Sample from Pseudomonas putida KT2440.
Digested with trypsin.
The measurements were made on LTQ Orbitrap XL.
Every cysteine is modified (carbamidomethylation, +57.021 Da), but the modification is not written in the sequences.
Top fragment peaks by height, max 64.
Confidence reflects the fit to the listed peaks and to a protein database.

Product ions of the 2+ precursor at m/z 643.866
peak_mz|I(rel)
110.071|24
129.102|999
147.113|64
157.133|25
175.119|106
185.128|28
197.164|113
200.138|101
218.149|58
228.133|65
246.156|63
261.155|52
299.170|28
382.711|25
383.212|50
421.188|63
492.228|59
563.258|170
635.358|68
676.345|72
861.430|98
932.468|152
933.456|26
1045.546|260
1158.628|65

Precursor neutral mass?
Using (m/z − 1.00728) × 2, the mass is 1285.717 Da.

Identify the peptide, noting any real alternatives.
KLLANAIAACNK
Posterior probability: 99%

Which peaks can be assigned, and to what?
y(1) at 147.113; y(2) at 261.155; y(3) at 421.188; y(4) at 492.228; y(5) at 563.258; y(6) at 676.345; y(8) at 861.430; y(9) at 932.468; y(10) at 1045.546; y(11) at 1158.628; y(1)-H2O at 129.102; precursor-NH3++ at 635.358; LAN internal at 299.170

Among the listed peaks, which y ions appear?
y1, y2, y3, y4, y5, y6, y8, y9, y10 and y11.

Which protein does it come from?
Phosphoenolpyruvate synthase (ppsA, Q88L53), residues 729 to 740.

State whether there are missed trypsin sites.
The number of missed sites is 1: after K1.